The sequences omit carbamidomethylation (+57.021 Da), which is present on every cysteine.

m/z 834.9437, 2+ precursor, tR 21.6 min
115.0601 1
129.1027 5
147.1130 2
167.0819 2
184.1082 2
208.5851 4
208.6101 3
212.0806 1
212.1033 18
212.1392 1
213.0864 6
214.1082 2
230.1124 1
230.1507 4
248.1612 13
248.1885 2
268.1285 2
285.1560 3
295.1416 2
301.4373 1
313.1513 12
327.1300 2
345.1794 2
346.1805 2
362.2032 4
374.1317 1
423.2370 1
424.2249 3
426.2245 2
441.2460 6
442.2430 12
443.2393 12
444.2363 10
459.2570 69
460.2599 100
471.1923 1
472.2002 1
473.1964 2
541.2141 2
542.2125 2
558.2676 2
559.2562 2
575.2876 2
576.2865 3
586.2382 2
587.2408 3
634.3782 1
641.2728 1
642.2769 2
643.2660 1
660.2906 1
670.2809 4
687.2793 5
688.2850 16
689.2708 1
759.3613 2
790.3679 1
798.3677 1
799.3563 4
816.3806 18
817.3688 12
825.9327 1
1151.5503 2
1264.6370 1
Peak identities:
mz,ion
129.1027,y1-H2O
147.1130,y1
576.2865,y10^2
759.3613,y7
825.9327,prec-H2O^2
1151.5503,y10
1264.6370,y11
Ranking:
- KYIITYKPEEGEAK: 0.90
Molecular formula: C77H121N17O24
Calculated mass: 1667.8770 Da
Precursor mass error: -2.5 ppm
Explained intensity: 4%
Bonds covered: 4 of 13
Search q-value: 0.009
Protein match: Collagen alpha-1(XII) chain (col12a1a, A0AB32TBL0)
Position in protein: 1595-1608
Measured neutral mass: 1667.873 Da
Residues the ladder does not order: K1-I3, T5-K7, P8-A13

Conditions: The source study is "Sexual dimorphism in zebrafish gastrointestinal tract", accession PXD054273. Taxon: Danio rerio. Sample details: material: gastrointestinal tract. Digested with trypsin. Data were collected with HCD fragmentation on Q Exactive HF.